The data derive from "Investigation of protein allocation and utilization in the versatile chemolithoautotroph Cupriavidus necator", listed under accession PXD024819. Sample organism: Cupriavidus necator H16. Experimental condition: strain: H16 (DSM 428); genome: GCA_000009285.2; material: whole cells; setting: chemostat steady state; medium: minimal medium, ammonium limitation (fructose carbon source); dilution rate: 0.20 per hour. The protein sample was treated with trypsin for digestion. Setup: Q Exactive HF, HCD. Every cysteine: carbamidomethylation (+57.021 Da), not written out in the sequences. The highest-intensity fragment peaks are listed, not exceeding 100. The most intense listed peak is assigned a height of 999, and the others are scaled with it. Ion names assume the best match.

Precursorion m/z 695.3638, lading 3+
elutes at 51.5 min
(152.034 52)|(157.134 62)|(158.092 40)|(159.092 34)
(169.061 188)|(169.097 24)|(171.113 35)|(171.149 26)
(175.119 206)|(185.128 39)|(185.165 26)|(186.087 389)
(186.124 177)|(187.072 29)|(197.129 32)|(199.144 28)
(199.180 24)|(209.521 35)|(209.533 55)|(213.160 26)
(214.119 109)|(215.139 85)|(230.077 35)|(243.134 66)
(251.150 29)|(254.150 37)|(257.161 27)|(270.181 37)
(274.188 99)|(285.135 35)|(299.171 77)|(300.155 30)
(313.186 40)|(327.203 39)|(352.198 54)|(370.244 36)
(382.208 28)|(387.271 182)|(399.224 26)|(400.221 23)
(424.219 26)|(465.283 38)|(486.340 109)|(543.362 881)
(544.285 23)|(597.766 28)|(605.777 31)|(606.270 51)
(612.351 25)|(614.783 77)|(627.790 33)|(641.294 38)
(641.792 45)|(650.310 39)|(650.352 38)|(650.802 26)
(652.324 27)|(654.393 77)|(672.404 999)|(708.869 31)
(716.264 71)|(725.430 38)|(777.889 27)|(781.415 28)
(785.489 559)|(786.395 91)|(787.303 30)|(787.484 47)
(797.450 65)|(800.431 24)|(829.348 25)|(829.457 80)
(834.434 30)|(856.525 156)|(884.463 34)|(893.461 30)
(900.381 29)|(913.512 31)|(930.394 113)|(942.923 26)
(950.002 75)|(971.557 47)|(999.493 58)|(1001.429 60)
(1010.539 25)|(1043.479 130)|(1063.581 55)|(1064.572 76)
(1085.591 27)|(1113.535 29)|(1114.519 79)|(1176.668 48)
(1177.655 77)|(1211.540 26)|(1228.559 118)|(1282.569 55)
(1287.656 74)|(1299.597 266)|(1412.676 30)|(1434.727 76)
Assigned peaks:
175.119	y1+
274.188	y2+
387.271	y3+
486.340	y4+
543.362	y5+
672.404	y6+
785.489	y7+
856.525	y8+
971.557	y9+
1085.591	y10+
1287.656	y12+
1434.727	y13+
786.395	y14++
893.461	y16++
950.002	y17++
186.087	b2+
299.171	b3+
400.221	b4+
399.224	b7++
884.463	b8+
999.493	b9+
1113.535	b10+
1228.559	b11+
614.783	b11++
1299.597	b12+
1412.676	b13+
257.161	y2-NH3+
370.244	y3-NH3+
654.393	y6-H2O+
777.889	y14-NH3++
169.061	b2-NH3+
382.208	b4-H2O+
1211.540	b11-NH3+
605.777	b11-H2O++
606.270	b11-NH3++
1282.569	b12-NH3+
641.294	b12-H2O++
641.792	b12-NH3++
158.092	a2+
157.134	AL-CO internal
185.128	AL internal
185.165	VL-CO internal
187.072	DA internal
197.129	LT-H2O internal
213.160	VL internal
215.139	LT internal
230.077	DN internal
243.134	LE internal
251.150	IH internal
270.181	GVL internal
285.135	HF internal
300.155	DAL internal
352.198	TIH internal
465.283	LTIH internal
Likeliest peptide: GQLTIHFSDNDALEGVLVR [high]
Modified residues: none | Theoretical neutral mass: 2083.0698 Da | Mass error: -0.1 ppm | Backbone bonds with an ion: 17 of 18 | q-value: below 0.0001 | Source protein: Chromosome partitioning protein ParB (parB4, Q0K5L9) | Position in protein: 271-289 | Protein's organism: Cupriavidus necator | Measured neutral mass: 2083.070 Da | Residues the ladder does not order: G1-Q2